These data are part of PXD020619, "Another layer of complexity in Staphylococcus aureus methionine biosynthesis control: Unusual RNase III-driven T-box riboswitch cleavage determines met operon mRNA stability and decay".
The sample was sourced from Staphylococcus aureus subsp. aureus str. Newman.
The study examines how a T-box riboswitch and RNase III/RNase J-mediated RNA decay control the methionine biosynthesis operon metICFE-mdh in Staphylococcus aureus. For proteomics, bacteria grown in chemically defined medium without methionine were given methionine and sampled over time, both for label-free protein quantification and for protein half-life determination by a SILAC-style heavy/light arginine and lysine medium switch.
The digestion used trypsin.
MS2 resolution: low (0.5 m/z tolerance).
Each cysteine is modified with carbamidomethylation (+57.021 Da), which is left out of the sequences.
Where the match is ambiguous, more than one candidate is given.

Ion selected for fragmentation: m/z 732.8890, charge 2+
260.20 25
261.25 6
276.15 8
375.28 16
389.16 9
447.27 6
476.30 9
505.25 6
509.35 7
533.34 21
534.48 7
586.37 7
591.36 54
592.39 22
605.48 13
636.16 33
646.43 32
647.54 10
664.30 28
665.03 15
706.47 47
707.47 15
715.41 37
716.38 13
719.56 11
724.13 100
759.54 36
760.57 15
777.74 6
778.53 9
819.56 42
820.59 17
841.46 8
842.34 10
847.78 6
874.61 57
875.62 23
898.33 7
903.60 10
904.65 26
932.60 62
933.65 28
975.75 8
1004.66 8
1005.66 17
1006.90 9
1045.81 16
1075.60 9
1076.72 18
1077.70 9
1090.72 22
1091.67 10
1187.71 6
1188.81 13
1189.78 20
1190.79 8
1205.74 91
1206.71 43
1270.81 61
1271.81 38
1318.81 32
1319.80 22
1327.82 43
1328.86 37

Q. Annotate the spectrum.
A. {"260.20": "y2 +LK", "375.28": "y3 +D", "591.36": "y5 +TD", "706.47": "y6 +D", "819.56": "y7 +I", "932.60": "y8 +L", "1045.81": "y9 +I", "1270.81": "y11 +PQ", "636.16": "y11++", "1327.82": "y12 +G", "533.34": "b5", "646.43": "b6 +L", "759.54": "b7 +I", "874.61": "b8 +D", "975.75": "b9 +T", "1090.72": "b10 +D", "1205.74": "b11 +D", "1318.81": "b12 +L", "1187.71": "b11-H2O", "724.13": "precursor-H2O++", "534.48": "b5 13C", "592.39": "y5 13C", "647.54": "b6 13C", "707.47": "y6 13C", "760.57": "b7 13C", "820.59": "y7 13C", "875.62": "b8 13C", "933.65": "y8 13C", "1091.67": "b10 13C", "1206.71": "b11 13C", "1271.81": "y11 13C", "1319.80": "b12 13C", "1328.86": "y12 13C"}

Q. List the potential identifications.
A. HGPQILIDTDDLK
Probability: 0.99

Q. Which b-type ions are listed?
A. b5, b6, b7, b8, b9, b10, b11 and b12.

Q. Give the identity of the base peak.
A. The signal at m/z 724.13 is annotated precursor-H2O++: the whole peptide after loss of water.

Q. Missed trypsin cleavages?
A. There are none.

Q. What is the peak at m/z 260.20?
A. The ion y2 gives the peak at m/z 260.20; it corresponds to the last 2 residues (LK), charge 1+.